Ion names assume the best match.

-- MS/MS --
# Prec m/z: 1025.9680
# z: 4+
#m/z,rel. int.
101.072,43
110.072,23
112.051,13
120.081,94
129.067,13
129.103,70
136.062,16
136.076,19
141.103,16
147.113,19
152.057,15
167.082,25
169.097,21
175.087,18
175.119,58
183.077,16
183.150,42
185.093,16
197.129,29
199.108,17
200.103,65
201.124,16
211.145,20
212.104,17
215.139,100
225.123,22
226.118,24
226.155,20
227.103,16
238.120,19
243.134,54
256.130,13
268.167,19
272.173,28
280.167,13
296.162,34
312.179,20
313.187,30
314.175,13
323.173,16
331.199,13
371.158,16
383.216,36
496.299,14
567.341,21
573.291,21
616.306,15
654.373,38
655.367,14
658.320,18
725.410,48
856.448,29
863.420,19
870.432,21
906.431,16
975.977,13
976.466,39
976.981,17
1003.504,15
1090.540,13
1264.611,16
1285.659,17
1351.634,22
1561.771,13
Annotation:
* 215.139 = a2
* 120.081 = F immonium
* 200.103 = internal AQ
* 175.119 = y1
* 243.134 = b2
* 725.410 = y7
* 101.072 = Q immonium
* 183.150 = internal PI-CO
* 654.373 = y6
* 383.216 = y3
* 296.162 = b3-H2O
* 313.187 = internal IAQ
* 856.448 = y8
* 167.082 = internal PS-H2O
* 226.118 = internal QP
* 110.072 = H immonium
* 225.123 = b2-H2O
* 1351.634 = y13
* 567.341 = y5
* 312.179 = y2
* 211.145 = internal PI
* 185.093 = internal PS
* 201.124 = internal IS
* 1264.611 = y12
* 1003.504 = y9
* 496.299 = y4
* 1090.540 = y10
* 314.175 = b3
* 1561.771 = y15
Proposed sequence: EIAQPT[+79.9663]GDKTAAQFSVS[+79.9663]PSTFQSPISSSSFMASALAHR as its M+1 isotope
Posterior probability: 0.10
Alternative assignments: EIAQPTGDKT[+79.9663]AAQFSVS[+79.9663]PSTFQSPISSSSFMASALAHR as its M+1 isotope 0.10; EIAQPT[+79.9663]GDKTAAQFSVSPSTFQS[+79.9663]PISSSSFMASALAHR as its M+1 isotope 0.10; EIAQPTGDKTAAQFSVS[+79.9663]PSTFQS[+79.9663]PISSSSFMASALAHR as its M+1 isotope 0.10; none of these 0.60
The site of the modification is ambiguous.
Measured neutral mass: 4099.843 Da (M+1 peak)

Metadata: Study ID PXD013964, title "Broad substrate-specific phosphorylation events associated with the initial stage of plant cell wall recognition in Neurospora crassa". The origin of the sample is Neurospora crassa. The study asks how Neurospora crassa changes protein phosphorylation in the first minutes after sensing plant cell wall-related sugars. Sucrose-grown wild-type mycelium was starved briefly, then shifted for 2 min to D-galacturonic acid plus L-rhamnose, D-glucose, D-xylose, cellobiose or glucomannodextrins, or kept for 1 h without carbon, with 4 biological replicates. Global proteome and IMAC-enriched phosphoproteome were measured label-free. Sample details: strain: FGSC 2489; genotype: wild type; medium: Vogel's salts, pre-grown on 2% sucrose; treatment: D-galacturonic acid + L-rhamnose; dose: 1 mM each; time: 2 minute; extract: IMAC phosphopeptide enrichment. Digestion enzyme: trypsin. The measurements were made on Q Exactive.